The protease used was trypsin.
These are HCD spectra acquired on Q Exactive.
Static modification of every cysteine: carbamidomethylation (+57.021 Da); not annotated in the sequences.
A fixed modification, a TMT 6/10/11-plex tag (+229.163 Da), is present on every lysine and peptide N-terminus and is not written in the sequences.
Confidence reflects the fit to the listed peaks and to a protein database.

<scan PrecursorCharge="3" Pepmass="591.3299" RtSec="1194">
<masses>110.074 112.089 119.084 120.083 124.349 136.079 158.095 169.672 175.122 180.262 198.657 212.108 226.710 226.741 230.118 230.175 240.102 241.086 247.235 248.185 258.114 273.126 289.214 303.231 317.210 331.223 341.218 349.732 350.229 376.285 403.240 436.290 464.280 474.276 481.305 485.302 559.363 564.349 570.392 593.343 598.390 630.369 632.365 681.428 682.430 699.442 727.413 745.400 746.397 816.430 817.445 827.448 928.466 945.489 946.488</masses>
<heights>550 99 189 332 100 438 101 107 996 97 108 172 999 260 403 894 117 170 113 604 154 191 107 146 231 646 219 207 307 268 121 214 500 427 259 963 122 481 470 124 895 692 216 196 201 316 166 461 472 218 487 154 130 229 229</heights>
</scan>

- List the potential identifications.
  TPGLTQEAN(+0.98)GVAIDR (almost certain)

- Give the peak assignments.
  y1 175.122 | y3 403.240 | y4 474.276 | y6 630.369 | y7 745.400 | y8 816.430 | y9 945.489 | b1 331.223 | b3 485.302 | b4 598.390 | b5 699.442 | y1-NH3 158.095 | y2-NH3 273.126 | y9-NH3 928.466 | b5-H2O 681.428 | a1 303.231 | a4 570.392 | immonium R-NH3 112.089 | cleaved tag 230.175 | y9 13C 946.488

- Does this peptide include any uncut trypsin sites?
  No, none.

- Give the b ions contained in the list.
  b1, b3, b4 and b5.

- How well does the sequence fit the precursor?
  Referenced to the computed m/z of 591.3178, the error is +20.5 ppm.